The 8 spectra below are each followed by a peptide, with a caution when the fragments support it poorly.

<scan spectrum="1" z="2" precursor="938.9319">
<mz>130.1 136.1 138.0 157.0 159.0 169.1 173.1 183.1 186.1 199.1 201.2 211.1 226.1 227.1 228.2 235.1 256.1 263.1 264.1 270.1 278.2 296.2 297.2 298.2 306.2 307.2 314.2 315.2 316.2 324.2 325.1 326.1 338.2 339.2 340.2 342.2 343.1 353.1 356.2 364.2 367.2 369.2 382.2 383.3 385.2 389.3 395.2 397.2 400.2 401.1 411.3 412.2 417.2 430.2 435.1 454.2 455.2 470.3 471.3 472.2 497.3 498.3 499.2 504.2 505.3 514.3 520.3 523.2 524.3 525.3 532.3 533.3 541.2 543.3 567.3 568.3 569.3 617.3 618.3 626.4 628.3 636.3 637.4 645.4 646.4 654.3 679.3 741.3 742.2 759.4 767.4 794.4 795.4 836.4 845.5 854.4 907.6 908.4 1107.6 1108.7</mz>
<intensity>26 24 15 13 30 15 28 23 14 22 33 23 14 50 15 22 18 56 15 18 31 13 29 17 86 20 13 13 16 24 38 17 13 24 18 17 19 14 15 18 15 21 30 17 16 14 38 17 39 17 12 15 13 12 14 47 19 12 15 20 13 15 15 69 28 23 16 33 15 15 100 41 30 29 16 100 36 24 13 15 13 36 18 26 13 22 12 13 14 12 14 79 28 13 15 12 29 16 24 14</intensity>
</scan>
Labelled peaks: 263.1 [y2]; 400.2 [y3]; 471.3 [y4]; 568.3 [y5]; 794.4 [y7]; 907.6 [y8]; 454.2 [y8^2]; 1107.6 [y10]; 201.2 [b2]; 455.2 [b4]; 382.2 [y3-H2O]; 679.3 [y6-H2O]; 183.1 [b2-H2O]; 270.1 [b3-H2O]; 543.3 [b5-H3PO4]; 173.1 [a2]; 159.0 [immonium W]; 569.3 [y5+i]; 795.4 [y7+i]; 908.4 [y8+i]; 1108.7 [y10+i]
Candidates, best first:
1) LSSS(+79.97)WESLLPEPAHPF, 50%
2) LSS(+79.97)SWESLLPEPAHPF, 35%
3) LS(+79.97)SSWESLLPEPAHPF, 10%
Positional isomers that this scan does not fully resolve.

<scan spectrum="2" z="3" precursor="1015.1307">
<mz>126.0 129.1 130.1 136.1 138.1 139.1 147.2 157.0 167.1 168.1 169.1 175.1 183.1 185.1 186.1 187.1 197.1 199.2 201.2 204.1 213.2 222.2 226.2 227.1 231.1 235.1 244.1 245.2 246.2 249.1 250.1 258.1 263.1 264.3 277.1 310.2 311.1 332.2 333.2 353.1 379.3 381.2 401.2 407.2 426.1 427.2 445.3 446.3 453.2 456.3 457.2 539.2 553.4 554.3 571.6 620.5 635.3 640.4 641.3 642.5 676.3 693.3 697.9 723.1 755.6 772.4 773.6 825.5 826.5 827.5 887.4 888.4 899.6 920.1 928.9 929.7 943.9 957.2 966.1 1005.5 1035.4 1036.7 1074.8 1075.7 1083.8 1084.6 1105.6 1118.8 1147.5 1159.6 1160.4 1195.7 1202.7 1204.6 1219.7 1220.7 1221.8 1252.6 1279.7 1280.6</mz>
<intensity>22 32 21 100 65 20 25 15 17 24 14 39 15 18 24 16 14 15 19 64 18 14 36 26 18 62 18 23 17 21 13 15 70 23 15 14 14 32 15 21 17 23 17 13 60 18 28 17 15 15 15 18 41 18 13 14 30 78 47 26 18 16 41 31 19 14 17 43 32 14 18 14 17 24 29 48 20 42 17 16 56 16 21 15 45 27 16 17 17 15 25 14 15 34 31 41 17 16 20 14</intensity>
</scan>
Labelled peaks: 175.1 [y1]; 401.2 [y3]; 201.2 [y3^2]; 635.3 [y5]; 1005.5 [y8]; 1279.7 [y10]; 640.4 [y10^2]; 697.9 [y11^2]; 755.6 [y12^2]; 928.9 [y15^2]; 1035.4 [y17^2]; 1083.8 [y18^2]; 723.1 [y18^3]; 263.1 [b2]; 426.1 [b3]; 539.2 [b4]; 825.5 [b14^2]; 957.2 [b24^3]; 245.2 [b2-H2O]; 693.3 [b6-H2O]; 235.1 [a2]; 136.1 [immonium Y]; 427.2 [b3+i]; 1280.6 [y10+i]
Candidates, best first:
1) DFYLATS(+79.97)PPDSFLDDHHLTRPHPER, 80%
2) DFYLAT(+79.97)SPPDSFLDDHHLTRPHPER, 15%
Positional isomers that this scan does not fully resolve.

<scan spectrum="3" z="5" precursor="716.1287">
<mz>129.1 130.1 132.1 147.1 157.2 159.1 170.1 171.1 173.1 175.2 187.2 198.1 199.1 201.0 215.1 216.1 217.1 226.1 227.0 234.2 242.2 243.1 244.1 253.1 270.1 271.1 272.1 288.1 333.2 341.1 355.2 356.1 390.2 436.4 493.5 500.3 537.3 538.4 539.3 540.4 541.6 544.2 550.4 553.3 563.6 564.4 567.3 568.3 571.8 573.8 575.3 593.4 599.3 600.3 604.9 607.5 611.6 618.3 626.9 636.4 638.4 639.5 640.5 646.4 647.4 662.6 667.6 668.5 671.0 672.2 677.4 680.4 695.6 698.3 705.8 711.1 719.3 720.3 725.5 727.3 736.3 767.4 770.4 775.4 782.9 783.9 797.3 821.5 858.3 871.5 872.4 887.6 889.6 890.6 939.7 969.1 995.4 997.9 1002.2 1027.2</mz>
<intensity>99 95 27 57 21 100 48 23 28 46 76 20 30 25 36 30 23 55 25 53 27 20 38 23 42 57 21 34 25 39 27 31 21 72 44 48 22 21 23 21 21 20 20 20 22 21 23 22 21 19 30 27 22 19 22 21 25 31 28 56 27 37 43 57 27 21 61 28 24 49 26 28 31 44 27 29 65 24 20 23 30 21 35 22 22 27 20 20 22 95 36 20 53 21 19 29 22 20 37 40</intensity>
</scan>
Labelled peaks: 147.1 [y1]; 234.2 [y2]; 333.2 [y3]; 390.2 [y4]; 575.3 [y6]; 646.4 [y7]; 871.5 [y9]; 436.4 [y9^2]; 889.6 [y18^2]; 636.4 [y19^3]; 1002.2 [y20^2]; 288.1 [b2]; 129.1 [y1-H2O]; 159.1 [immonium W]; 647.4 [y7+i]; 872.4 [y9+i]
Candidates, best first:
1) WTIS(+79.97)SSDESEDEKPKPDKPSASSHPQAGQGVSK, 35%
2) WTISS(+79.97)SDESEDEKPKPDKPSASSHPQAGQGVSK, 25%
3) WTISSS(+79.97)DESEDEKPKPDKPSASSHPQAGQGVSK, 15%
4) WTISSSDES(+79.97)EDEKPKPDKPSASSHPQAGQGVSK, 15%
Positional isomers that this scan does not fully resolve.

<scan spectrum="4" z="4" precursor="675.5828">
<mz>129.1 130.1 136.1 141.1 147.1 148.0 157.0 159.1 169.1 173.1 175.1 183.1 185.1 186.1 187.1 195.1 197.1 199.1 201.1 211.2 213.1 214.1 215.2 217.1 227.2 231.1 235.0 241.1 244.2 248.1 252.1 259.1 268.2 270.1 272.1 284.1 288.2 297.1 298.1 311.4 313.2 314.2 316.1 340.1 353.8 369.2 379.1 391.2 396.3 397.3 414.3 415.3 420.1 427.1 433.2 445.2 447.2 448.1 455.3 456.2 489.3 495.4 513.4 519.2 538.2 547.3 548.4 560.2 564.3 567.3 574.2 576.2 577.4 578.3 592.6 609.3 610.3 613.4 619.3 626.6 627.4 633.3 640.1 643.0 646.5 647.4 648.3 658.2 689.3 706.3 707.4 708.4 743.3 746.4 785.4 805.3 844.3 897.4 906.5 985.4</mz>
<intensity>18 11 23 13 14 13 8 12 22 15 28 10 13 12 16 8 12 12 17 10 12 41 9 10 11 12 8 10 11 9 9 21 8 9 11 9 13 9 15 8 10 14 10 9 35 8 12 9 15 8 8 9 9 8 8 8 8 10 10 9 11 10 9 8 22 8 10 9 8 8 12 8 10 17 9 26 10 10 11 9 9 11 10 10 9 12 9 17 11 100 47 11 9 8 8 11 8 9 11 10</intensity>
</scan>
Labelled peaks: 175.1 [y1]; 391.2 [y3]; 538.2 [y4]; 609.3 [y5]; 706.3 [y6]; 353.8 [y6^2]; 906.5 [y8]; 214.1 [b2]; 313.2 [b3]; 414.3 [b4]; 513.4 [b5]; 897.4 [b16^2]; 689.3 [y6-NH3 or b12-H2O^2]; 136.1 [immonium Y]; 707.4 [y6+i]
Candidates, best first:
1) VNVTVDYIRPAS(+79.97)PATETVPAFSER, 40%
2) VNVTVDYIRPASPAT(+79.97)ETVPAFSER, 20%
3) VNVTVDY(+79.97)IRPASPATETVPAFSER, 20%
4) VNVT(+79.97)VDYIRPASPATETVPAFSER, 10%
Positional isomers that this scan does not fully resolve.

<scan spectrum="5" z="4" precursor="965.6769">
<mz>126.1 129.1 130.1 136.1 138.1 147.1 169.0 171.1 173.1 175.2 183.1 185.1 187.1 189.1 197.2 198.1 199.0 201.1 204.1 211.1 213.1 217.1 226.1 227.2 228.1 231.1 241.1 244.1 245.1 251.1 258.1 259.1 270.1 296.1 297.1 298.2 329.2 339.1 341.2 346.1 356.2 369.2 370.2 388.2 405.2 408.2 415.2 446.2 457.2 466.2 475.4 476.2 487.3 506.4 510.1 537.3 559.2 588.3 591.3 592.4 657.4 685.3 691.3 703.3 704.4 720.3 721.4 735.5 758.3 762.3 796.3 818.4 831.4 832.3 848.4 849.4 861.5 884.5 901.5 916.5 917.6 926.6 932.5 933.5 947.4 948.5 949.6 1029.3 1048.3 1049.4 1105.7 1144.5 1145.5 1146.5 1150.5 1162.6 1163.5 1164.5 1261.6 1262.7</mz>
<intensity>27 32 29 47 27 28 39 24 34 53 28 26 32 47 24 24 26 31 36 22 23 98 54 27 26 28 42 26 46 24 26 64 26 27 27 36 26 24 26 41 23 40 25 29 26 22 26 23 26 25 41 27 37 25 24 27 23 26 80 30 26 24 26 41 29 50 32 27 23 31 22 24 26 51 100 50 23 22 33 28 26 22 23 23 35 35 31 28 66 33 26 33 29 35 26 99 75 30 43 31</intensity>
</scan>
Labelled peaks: nothing assigned
Candidates, best first: no confident match

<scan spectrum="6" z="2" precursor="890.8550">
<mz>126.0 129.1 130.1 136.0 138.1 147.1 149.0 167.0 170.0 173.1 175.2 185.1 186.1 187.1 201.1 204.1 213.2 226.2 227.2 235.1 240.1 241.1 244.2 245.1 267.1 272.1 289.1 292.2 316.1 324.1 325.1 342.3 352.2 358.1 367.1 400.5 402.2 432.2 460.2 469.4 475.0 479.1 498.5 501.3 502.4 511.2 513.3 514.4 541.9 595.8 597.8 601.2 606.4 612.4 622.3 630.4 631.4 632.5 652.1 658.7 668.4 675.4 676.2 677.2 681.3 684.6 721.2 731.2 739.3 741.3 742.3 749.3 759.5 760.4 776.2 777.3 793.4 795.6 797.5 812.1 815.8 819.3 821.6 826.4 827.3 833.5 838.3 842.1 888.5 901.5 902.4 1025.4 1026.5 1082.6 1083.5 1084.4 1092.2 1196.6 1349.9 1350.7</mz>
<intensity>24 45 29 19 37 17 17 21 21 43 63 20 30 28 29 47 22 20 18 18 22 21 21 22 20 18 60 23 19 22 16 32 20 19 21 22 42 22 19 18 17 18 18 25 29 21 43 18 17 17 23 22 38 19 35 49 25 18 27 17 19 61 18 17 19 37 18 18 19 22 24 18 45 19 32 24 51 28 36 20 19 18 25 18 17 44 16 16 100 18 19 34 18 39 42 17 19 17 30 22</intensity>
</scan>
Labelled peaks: 175.2 [y1]; 289.1 [y3]; 402.2 [y4]; 501.3 [y5]; 630.4 [y6]; 759.5 [y7]; 888.5 [y8]; 1025.4 [y9]; 513.3 [y9^2]; 1082.6 [y10]; 541.9 [y10^2]; 606.4 [y11^2]; 201.1 [b2]; 316.1 [b3]; 272.1 [y3-NH3]; 612.4 [y6-H2O]; 684.6 [y13-H3PO4^2]; 601.2 [b6-H3PO4]; 173.1 [a2]; 842.1 [parent-H3PO4^2]; 631.4 [y6+i]; 760.4 [y7+i]; 1026.5 [y9+i]
Candidates, best first:
1) AEDSS(+79.97)EGHEEEVLGGR, 55%
2) AEDS(+79.97)SEGHEEEVLGGR, 45%
Positional isomers that this scan does not fully resolve.

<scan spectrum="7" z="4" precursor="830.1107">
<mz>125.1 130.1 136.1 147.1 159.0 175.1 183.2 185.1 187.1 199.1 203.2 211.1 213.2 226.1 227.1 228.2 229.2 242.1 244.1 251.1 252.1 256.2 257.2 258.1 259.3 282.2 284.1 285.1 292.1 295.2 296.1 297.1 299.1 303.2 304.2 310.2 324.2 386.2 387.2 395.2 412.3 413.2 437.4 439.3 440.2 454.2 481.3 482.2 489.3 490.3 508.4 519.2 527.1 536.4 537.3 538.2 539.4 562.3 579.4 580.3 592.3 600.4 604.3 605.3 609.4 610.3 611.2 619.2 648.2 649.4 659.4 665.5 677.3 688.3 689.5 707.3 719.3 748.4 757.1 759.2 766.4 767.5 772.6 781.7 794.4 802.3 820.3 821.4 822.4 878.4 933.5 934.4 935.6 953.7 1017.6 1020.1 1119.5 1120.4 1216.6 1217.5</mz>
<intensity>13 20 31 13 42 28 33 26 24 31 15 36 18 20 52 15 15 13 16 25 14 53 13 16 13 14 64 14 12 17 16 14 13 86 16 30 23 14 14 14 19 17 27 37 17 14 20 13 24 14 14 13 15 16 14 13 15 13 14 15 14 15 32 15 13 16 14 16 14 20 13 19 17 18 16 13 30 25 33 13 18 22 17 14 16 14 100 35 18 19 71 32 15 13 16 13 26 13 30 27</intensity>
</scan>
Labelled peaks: nothing assigned
Candidates, best first: unidentified

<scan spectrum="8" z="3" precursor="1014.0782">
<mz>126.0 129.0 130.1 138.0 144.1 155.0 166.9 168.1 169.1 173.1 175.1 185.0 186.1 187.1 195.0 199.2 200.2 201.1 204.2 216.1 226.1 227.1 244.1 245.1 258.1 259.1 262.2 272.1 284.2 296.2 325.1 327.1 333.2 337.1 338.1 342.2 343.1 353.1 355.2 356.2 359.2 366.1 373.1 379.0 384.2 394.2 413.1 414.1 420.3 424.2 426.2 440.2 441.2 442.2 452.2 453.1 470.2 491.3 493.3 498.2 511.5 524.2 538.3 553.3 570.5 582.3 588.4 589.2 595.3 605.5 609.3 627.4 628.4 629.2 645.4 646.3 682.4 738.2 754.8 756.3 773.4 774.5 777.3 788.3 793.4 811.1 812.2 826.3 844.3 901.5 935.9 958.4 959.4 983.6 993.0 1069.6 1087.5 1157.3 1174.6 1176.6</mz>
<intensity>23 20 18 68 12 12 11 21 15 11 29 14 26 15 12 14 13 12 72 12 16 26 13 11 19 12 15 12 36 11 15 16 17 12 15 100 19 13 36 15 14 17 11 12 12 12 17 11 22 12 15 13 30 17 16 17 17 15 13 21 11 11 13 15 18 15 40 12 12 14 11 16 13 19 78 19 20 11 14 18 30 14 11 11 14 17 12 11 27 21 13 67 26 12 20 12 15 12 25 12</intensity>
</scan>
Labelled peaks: 175.1 [y1]; 262.2 [y2]; 333.2 [y3]; 420.3 [y4]; 491.3 [y5]; 588.4 [y6]; 645.4 [y7]; 773.4 [y8]; 901.5 [y10]; 1087.5 [y12]; 1174.6 [y13]; 756.3 [b7]; 627.4 [y7-H2O]; 958.4 [b9 or y11]; 993.0 [b20-H3PO4^2 or y22-H3PO4^2]; 589.2 [y6+i]; 646.3 [y7+i]; 774.5 [y8+i]
Candidates, best first:
1) EEPEDVGMAPGEAS(+79.97)QGSDSEGGAQGPASASR, 55%
2) EEPEDVGMAPGEASQGS(+79.97)DSEGGAQGPASASR, 40%
Positional isomers that this scan does not fully resolve.

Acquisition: The analysed material came from Mus musculus. Data were collected on Orbitrap Fusion Lumos. Low-resolution MS/MS; allow 0.5 m/z on fragment masses.